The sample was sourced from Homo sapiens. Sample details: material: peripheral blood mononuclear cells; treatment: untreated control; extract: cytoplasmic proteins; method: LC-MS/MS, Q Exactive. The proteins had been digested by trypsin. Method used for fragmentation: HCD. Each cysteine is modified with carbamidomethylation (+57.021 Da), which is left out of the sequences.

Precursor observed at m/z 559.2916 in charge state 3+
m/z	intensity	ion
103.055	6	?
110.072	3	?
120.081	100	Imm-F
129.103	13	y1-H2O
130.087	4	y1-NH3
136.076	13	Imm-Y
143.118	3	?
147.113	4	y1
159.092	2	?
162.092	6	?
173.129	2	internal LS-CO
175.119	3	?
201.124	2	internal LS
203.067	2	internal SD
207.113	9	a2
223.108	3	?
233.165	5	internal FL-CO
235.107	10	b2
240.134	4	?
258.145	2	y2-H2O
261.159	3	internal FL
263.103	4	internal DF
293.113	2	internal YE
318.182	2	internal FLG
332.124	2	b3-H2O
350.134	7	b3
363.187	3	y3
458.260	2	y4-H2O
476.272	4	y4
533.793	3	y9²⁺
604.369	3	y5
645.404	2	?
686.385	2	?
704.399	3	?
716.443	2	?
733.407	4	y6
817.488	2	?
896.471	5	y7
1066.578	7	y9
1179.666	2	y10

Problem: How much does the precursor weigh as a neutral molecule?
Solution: By the relation M = (m/z − 1.00728) × 3, M is 1674.853 Da.

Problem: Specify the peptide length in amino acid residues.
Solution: 14 amino acid residues.

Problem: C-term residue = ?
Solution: That is lysine (K).

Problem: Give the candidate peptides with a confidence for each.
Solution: FSDFLGLYEKLSEK, high

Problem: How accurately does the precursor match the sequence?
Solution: The calculated m/z comes out at 559.2908, for an error of +1.5 ppm.

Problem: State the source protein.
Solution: Sorting nexin-1 (SNX1, Q13596), residues 187 to 200.

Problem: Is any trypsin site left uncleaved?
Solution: Yes, 1: after K10.

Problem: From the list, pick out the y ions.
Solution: y1, y3, y4, y5, y6, y7, y9 and y10.